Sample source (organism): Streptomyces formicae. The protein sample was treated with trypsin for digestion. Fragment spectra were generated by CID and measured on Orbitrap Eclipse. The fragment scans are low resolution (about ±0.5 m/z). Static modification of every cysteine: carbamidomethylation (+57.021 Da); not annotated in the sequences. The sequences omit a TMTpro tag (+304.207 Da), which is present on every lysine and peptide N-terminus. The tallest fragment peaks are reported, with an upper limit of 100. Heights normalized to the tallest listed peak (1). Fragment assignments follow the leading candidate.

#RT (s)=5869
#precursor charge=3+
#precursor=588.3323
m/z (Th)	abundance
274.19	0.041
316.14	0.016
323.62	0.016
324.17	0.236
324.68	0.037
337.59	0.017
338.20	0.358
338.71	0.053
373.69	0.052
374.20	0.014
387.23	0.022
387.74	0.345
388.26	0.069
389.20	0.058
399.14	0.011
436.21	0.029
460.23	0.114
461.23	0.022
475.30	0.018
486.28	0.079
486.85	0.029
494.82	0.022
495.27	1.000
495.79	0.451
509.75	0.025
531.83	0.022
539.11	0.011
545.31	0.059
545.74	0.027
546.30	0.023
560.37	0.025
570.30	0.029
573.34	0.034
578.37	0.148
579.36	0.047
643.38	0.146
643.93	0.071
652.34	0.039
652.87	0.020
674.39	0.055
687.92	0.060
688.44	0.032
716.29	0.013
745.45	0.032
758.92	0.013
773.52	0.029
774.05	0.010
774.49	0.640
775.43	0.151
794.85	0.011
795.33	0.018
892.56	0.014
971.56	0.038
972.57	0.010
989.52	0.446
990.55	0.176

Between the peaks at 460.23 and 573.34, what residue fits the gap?
The two peaks differ by 113.11; this matches leucine or isoleucine (L/I), residue mass 113.08.

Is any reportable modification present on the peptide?
No modification to report.

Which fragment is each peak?
495.27 y9^2; 774.49 b4; 989.52 y9; 387.74 b4^2; 990.55 y9 isotope; 775.43 b4 isotope; 578.37 b2; 643.38 b9-18^2; 460.23 y4; 687.92 b10^2; 674.39 y6; 579.36 b2 isotope; 274.19 y2; 652.34 b9^2; 971.56 y9-18; 573.34 y5; 509.75 b6^2; 560.37 b2-18; 461.23 y4 isotope; 972.57 y9-18 isotope

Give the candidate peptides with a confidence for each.
SWPVPFATLADVR (firm)

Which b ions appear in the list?
b2, b4, b6, b9 and b10.

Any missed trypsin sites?
None present.